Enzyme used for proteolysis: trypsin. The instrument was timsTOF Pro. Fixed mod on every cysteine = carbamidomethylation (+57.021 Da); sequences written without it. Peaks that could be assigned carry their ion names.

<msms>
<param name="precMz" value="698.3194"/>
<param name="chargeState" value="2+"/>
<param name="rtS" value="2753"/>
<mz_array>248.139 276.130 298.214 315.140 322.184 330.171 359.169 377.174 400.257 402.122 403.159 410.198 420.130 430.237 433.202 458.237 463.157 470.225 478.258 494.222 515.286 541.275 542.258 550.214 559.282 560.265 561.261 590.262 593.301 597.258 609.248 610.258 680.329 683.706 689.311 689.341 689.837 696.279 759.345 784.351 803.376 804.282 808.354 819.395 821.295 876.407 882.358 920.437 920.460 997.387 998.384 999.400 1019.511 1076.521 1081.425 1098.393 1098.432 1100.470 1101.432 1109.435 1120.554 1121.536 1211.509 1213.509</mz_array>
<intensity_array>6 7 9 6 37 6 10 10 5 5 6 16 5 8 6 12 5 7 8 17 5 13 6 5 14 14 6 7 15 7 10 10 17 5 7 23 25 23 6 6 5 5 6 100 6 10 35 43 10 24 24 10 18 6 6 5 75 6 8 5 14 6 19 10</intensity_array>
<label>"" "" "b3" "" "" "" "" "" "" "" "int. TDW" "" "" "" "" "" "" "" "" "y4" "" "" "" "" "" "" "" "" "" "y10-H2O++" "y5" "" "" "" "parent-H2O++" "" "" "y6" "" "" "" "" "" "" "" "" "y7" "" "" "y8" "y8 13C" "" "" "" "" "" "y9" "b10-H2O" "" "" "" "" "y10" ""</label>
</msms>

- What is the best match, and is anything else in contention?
  ALLTDWSDDTMK, very high, 99%